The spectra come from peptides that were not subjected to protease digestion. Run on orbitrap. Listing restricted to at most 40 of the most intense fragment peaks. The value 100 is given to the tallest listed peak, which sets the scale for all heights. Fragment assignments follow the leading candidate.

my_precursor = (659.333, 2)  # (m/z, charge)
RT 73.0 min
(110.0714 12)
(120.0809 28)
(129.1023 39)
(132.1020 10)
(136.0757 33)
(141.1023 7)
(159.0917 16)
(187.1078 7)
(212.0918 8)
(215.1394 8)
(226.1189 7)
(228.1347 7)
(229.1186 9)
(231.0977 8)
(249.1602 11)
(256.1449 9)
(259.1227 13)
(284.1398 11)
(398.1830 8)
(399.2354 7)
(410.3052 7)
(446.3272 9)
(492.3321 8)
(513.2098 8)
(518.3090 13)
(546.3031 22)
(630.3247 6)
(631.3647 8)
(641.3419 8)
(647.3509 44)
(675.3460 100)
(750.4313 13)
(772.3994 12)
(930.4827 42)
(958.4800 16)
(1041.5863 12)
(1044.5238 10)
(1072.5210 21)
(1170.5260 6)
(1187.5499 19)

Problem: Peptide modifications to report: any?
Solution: Negative.

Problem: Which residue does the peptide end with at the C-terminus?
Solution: Residue: leucine or isoleucine (L/I).

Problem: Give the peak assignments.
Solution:
132.10  y1
399.24  b3
546.30  b4
675.35  b5
772.40  b6
958.48  b7
1072.52  b8
228.13  y2-H2O
229.12  y2-NH3
518.31  a4
647.35  a5
930.48  a7
1044.52  a8
398.18  internal PWN
120.08  imm F
159.09  imm W

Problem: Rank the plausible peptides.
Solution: {"RELFEPWNNL": "99%"}